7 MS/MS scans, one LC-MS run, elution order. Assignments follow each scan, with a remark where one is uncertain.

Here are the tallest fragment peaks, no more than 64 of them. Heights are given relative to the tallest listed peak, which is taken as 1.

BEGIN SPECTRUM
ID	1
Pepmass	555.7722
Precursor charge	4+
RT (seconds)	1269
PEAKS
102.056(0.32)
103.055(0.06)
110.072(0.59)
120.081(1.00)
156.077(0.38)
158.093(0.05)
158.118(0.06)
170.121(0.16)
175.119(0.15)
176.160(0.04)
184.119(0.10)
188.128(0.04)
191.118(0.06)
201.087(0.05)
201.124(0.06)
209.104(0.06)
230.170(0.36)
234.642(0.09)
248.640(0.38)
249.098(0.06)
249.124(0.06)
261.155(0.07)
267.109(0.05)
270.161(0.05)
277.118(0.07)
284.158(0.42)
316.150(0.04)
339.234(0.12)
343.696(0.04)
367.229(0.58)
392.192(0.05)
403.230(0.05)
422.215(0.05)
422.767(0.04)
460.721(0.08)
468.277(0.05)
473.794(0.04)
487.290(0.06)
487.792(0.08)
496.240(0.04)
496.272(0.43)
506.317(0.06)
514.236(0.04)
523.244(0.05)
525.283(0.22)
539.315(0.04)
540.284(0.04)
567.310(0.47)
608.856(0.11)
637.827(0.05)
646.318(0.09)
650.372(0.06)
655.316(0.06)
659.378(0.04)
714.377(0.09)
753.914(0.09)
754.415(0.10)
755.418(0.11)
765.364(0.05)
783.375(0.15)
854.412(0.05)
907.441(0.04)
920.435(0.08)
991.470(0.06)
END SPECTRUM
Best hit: (tmt)-HEAFESDLAAHQDRVEH
Confidence: 0.99
Other possibilities: none
Error: +1.7 ppm
Order not shown by the fragments: S6-D7, L8-A9, R14-E16
Ion assignments: 156.077 -> y1, 540.284 -> y4, 655.316 -> y5, 783.375 -> y6, 392.192 -> y6²⁺, 920.435 -> y7, 460.721 -> y7²⁺, 991.470 -> y8, 496.240 -> y8²⁺, 367.229 -> b1, 184.119 -> b1²⁺, 496.272 -> b2, 248.640 -> b2²⁺, 567.310 -> b3, 284.158 -> b3²⁺, 714.377 -> b4, 422.215 -> b5²⁺, 523.244 -> b7²⁺, 267.109 -> y2-H2O, 765.364 -> y6-H2O, 514.236 -> b7-H2O²⁺, 339.234 -> a1, 468.277 -> a2, 539.315 -> a3, 201.087 -> internal-EA, 209.104 -> internal-AH, 249.124 -> internal-FE-CO, 277.118 -> internal-FE, 316.150 -> internal-SDL, 102.056 -> imm(E), 110.072 -> imm(H), 120.081 -> imm(F), 230.170 -> cleaved tag

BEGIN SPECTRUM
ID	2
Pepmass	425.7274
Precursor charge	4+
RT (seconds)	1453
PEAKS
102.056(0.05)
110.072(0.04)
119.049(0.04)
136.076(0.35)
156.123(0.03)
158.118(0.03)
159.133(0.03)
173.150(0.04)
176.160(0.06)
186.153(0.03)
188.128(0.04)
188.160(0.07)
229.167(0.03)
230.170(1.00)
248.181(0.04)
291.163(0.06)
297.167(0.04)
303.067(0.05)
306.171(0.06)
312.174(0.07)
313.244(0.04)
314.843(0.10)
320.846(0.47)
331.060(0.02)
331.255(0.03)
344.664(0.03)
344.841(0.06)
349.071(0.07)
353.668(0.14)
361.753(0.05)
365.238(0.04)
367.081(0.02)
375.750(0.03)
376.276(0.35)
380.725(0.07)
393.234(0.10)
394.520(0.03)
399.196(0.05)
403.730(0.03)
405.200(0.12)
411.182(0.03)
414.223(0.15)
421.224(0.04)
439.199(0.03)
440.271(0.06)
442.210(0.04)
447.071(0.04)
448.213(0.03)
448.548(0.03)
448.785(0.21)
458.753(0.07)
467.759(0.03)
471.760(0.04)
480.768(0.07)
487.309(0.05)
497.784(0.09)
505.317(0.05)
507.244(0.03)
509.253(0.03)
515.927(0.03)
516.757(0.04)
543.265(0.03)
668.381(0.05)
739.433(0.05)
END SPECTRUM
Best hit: (tmt)-YK(tmt)EDYEK(tmt) with a calcium ion in place of two protons (+37.947 Da) (unlocalised)
Confidence: 0.90
Other possibilities: none
Ion assignments: 376.276 -> y1, 543.265 -> y2, 353.668 -> y3²⁺, 411.182 -> y4²⁺, 393.234 -> b1, 375.750 -> b2²⁺, 440.271 -> b3²⁺, 497.784 -> b4²⁺, 344.664 -> y3-H2O²⁺, 365.238 -> a1, 421.224 -> p-H2O⁴⁺, 102.056 -> imm(E), 136.076 -> imm(Y), 230.170 -> cleaved tag

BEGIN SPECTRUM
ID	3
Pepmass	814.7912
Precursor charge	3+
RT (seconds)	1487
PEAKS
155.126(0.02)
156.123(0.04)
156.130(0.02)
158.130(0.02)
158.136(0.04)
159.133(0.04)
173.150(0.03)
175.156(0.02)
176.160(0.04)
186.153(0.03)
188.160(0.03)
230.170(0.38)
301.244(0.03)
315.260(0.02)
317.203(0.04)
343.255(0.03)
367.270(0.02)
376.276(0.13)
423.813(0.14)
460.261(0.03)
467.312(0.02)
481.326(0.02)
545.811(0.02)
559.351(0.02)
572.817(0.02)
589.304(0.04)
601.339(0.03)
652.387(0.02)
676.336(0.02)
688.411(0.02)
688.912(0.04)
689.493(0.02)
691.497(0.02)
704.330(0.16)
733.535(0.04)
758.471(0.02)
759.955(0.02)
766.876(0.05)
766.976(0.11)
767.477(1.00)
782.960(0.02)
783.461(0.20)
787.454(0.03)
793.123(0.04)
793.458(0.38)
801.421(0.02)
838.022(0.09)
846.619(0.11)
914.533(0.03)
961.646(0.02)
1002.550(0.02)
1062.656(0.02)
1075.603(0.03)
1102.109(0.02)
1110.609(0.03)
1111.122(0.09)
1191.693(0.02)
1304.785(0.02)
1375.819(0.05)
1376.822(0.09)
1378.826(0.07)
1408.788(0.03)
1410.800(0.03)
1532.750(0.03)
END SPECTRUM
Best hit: (tmt)-SE(me)EDM(ox)K(tmt)GSEDLK(tmt)K(tmt)
Confidence: 0.85
Other possibilities: another sequence or form - 0.15
Error: +0.9 ppm
Order not shown by the fragments: M5-E9
Ion assignments: 376.276 -> y1, 733.535 -> y2, 367.270 -> y2²⁺, 846.619 -> y3, 423.813 -> y3²⁺, 961.646 -> y4, 481.326 -> y4²⁺, 317.203 -> b1, 460.261 -> b2, 589.304 -> b3, 704.330 -> b4, 1532.750 -> b10-CH4SO, 676.336 -> a4, 793.458 -> p-CH4SO³⁺, 230.170 -> cleaved tag

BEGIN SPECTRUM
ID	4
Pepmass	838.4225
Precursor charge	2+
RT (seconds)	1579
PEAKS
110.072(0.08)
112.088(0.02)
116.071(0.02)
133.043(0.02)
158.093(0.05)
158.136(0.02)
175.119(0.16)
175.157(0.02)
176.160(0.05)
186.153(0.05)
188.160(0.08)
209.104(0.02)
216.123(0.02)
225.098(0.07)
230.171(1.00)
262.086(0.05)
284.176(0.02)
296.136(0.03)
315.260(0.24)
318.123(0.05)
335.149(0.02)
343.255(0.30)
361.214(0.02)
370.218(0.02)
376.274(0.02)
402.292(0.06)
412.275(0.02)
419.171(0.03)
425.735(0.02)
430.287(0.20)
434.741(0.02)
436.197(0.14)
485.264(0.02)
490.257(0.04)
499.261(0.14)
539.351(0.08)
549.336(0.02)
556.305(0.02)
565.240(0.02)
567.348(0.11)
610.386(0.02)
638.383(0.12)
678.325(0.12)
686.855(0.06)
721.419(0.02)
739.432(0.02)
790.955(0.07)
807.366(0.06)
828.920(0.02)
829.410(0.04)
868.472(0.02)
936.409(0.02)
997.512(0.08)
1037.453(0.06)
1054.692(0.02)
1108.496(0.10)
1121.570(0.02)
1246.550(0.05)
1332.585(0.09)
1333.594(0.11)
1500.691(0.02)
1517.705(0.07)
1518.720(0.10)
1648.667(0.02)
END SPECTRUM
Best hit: (tmt)-ISHATEELETC(cam)R isolated at M+1
Confidence: 0.99
Other possibilities: none
Order not shown by the fragments: none
Ion assignments: 175.119 -> y1, 335.149 -> y2, 436.197 -> y3, 565.240 -> y4, 678.325 -> y5, 807.366 -> y6, 936.409 -> y7, 1037.453 -> y8, 1108.496 -> y9, 1332.585 -> y11, 343.255 -> b1, 430.287 -> b2, 567.348 -> b3, 638.383 -> b4, 739.432 -> b5, 868.472 -> b6, 434.741 -> b6²⁺, 997.512 -> b7, 499.261 -> b7²⁺, 158.093 -> y1-NH3, 318.123 -> y2-NH3, 419.171 -> y3-NH3, 412.275 -> b2-H2O, 549.336 -> b3-H2O, 721.419 -> b5-H2O, 425.735 -> b6-H2O²⁺, 490.257 -> b7-H2O²⁺, 315.260 -> a1, 402.292 -> a2, 539.351 -> a3, 610.386 -> a4, 828.920 -> p-H2O²⁺, 829.410 -> p-NH3²⁺, 209.104 -> internal-HA, 225.098 -> internal-SH, 262.086 -> internal-TC(cam), 296.136 -> internal-SHA, 110.072 -> imm(H), 112.088 -> imm(R-NH3), 133.043 -> imm(C(cam)), 230.171 -> cleaved tag, 1333.594 -> y11 13C

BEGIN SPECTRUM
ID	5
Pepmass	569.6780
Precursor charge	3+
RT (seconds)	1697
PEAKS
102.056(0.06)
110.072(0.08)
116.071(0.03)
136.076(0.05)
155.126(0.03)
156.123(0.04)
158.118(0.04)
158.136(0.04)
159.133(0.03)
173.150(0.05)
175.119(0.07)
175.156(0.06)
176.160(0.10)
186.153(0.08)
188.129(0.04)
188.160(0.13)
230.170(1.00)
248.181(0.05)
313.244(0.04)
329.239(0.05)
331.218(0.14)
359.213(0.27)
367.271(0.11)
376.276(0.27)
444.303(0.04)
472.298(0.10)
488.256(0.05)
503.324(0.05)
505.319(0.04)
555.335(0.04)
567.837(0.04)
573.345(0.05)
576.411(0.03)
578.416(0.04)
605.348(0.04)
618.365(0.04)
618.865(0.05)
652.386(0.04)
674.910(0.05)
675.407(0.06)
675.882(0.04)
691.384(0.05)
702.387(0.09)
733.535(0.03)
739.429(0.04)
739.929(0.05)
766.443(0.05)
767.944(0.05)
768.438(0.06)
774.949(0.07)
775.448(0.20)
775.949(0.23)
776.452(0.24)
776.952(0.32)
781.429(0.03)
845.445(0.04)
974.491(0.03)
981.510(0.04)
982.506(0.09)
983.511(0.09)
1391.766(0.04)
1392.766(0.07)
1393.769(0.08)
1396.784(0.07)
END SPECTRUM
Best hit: (tmt)-ELTEE(me)EK(tmt)K(tmt)
Confidence: 0.80
Other possibilities: (tmt)-ELTEEE(me)K(tmt)K(tmt) - 0.05
These differ only in where the modification sits.
Ion assignments (best match): 376.276 -> y1, 733.535 -> y2, 367.271 -> y2²⁺, 503.324 -> y4²⁺, 567.837 -> y5²⁺, 618.365 -> y6²⁺, 674.910 -> y7²⁺, 359.213 -> b1, 472.298 -> b2, 573.345 -> b3, 702.387 -> b4, 845.445 -> b5, 974.491 -> b6, 555.335 -> b3-H2O, 331.218 -> a1, 444.303 -> a2, 102.056 -> imm(E), 230.170 -> cleaved tag, 618.865 -> y6²⁺ 13C, 675.407 -> y7²⁺ 13C

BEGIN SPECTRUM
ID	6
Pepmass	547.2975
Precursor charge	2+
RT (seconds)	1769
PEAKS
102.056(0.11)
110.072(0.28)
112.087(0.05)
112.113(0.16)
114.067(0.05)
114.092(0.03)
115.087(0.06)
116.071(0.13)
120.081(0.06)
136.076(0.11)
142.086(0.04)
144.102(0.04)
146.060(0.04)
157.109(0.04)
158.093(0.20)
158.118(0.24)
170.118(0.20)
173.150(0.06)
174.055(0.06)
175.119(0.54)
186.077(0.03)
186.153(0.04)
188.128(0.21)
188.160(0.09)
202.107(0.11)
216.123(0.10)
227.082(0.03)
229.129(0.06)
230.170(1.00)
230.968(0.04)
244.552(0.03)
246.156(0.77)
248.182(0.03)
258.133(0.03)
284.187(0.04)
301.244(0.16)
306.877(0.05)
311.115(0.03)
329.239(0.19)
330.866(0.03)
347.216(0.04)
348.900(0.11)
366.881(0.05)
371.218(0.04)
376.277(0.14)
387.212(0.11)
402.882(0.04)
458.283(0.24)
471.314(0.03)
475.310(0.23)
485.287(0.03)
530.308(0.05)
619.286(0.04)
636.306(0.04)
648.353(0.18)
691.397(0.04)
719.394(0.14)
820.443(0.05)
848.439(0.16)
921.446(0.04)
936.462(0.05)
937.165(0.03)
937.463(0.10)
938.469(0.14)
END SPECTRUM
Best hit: (tmt)-VEW(kyn)AEAR
Confidence: 0.90
Other possibilities: none
Error: +3.5 ppm
Order not shown by the fragments: none
Ion assignments: 175.119 -> y1, 246.156 -> y2, 636.306 -> y5, 329.239 -> b1, 458.283 -> b2, 648.353 -> b3, 719.394 -> b4, 848.439 -> b5, 157.109 -> y1-H2O, 158.093 -> y1-NH3, 229.129 -> y2-NH3, 619.286 -> y5-NH3, 301.244 -> a1, 691.397 -> a4, 820.443 -> a5, 102.056 -> imm(E), 112.087 -> imm(R-NH3), 230.170 -> cleaved tag

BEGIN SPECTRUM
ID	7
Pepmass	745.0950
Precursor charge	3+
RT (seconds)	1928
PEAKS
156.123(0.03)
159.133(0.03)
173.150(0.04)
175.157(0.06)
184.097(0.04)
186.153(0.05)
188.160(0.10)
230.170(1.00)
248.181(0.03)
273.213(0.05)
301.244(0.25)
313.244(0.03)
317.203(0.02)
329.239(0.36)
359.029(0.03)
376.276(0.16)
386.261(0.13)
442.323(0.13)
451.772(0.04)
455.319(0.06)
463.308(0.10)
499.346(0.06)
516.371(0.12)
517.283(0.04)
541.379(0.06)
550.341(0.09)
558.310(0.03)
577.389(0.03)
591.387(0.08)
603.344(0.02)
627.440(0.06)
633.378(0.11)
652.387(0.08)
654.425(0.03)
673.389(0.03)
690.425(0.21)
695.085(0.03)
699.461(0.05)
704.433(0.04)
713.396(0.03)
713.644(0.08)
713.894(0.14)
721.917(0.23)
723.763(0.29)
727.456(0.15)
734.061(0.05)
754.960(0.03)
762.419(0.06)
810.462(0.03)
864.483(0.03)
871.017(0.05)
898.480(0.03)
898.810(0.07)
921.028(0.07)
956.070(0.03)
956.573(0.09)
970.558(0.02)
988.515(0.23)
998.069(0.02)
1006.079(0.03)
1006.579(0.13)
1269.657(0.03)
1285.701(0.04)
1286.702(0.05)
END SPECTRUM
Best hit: (tmt)-VLGK(succ)PK(tmt)PEEM(ox)SSK(tmt)
Confidence: 0.80
Other possibilities: another sequence or form - 0.20
Ion assignments: 376.276 -> y1, 463.308 -> y2, 550.341 -> y3, 329.239 -> b1, 442.323 -> b2, 499.346 -> b3, 727.456 -> b4, 591.387 -> b6²⁺, 704.433 -> b8²⁺, 633.378 -> y4-CH4SO, 762.419 -> y5-CH4SO, 988.515 -> y7-CH4SO, 301.244 -> a1, 699.461 -> a4, 723.763 -> p-CH4SO³⁺, 810.462 -> internal-PK(tmt)PEE, 230.170 -> cleaved tag

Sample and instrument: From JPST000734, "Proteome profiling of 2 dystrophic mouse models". The sample under study is from Mus musculus. The proteins underwent trypsin digestion. Fragmentation by HCD; spectra measured on Q Exactive.